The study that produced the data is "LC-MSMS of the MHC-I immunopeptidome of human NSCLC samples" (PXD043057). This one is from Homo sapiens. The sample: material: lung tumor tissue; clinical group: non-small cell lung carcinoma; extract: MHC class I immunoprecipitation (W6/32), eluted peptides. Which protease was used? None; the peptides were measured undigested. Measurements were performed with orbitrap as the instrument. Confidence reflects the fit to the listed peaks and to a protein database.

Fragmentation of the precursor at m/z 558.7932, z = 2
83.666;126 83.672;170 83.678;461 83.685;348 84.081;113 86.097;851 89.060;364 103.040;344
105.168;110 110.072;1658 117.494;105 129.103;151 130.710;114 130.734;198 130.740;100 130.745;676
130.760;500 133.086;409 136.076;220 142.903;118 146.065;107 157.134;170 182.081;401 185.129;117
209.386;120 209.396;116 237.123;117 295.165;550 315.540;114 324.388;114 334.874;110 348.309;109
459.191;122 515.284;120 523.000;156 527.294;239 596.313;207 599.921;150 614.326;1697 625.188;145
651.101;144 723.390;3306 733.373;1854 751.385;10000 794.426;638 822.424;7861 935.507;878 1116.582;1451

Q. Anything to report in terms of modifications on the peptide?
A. None.

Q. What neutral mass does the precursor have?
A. The value is 1115.572 Da, the product of (m/z − 1.00728) and 2.

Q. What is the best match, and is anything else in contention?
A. RQELSHALY [secure]

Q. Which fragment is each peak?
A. 182.081 [y1], 295.165 [y2], 527.294 [b4], 614.326 [b5], 751.385 [b6], 822.424 [b7], 935.507 [b8], 596.313 [b5-H2O], 733.373 [b6-H2O], 723.390 [a6], 794.426 [a7], 1116.582 [prec], 157.134 [AL-CO internal], 185.129 [AL internal], 86.097 [imm(L/I)], 110.072 [imm(H)], 136.076 [imm(Y)]